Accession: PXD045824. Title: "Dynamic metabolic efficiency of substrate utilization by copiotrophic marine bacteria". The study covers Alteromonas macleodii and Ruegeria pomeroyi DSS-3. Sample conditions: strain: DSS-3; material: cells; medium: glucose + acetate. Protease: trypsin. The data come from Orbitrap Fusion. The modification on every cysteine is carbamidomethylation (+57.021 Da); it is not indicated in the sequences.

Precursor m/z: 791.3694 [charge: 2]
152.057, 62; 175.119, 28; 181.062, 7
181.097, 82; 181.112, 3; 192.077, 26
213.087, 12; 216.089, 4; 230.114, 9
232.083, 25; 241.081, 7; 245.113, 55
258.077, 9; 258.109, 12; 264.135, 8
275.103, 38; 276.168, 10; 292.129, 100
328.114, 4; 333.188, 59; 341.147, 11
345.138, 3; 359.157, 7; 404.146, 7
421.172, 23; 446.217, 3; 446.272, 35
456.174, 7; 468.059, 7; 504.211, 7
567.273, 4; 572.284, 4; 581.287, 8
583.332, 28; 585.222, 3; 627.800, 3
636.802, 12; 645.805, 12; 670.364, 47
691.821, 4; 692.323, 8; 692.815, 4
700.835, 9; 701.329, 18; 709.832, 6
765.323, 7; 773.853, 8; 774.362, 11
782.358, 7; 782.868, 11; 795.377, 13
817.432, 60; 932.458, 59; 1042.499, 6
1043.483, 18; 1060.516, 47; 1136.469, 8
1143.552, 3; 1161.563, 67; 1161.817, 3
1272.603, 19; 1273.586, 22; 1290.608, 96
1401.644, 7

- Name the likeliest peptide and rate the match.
  YQETQDFSHLGTR [99%]

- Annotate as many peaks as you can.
  175.119 (y1) | 230.114 (int TQ) | 258.109 (int QE) | 264.135 (a2) | 275.103 (b2-NH3) | 276.168 (y2) | 292.129 (b2) | 333.188 (y3) | 341.147 (int QET-H2O) | 345.138 (int TQD) | 359.157 (int QET) | 404.146 (b3-NH3) | 421.172 (b3) | 446.272 (y4) | 504.211 (b4-H2O) | 572.284 (y10-H2O++) | 581.287 (y10++) | 583.332 (y5) | 636.802 (y11-H2O++) | 645.805 (y11++) | 670.364 (y6) | 700.835 (y12-H2O++) | 701.329 (y12-NH3++) | 709.832 (y12++) | 782.358 (parent-H2O++) | 817.432 (y7) | 932.458 (y8) | 1042.499 (y9-H2O) | 1043.483 (y9-NH3) | 1060.516 (y9) | 1136.469 (b9) | 1143.552 (y10-H2O) | 1161.563 (y10) | 1272.603 (y11-H2O) | 1273.586 (y11-NH3) | 1290.608 (y11) | 1401.644 (y12-NH3)

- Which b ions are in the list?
  b2, b3 and b9.